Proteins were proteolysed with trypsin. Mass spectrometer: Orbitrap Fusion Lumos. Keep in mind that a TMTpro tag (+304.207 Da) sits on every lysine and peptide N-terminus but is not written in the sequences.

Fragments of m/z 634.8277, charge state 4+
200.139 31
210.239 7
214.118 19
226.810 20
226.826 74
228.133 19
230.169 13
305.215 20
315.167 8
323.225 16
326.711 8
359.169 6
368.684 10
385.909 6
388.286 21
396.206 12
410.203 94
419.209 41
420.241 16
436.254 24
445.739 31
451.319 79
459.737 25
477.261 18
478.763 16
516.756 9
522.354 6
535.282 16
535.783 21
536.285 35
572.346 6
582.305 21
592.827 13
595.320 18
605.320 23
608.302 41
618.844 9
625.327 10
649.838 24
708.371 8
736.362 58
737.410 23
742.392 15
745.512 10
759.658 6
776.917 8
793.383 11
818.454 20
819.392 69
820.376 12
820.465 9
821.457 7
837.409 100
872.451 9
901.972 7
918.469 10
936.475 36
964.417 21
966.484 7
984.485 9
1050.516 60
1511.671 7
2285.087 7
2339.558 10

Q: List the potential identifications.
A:
#1 N[Deamidated]GQEDDVGKNQFGVTYR | 99%

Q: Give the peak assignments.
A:
ion	m/z
y5	595.32
y6	742.39
y8	984.49
y10²⁺	737.41
y13²⁺	901.97
y14²⁺	966.48
b1	420.24
b2	477.26
b3	605.32
b6	964.42
y16-NH3²⁺	1050.52
tag ion	305.22

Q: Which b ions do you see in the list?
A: b1, b2, b3 and b6.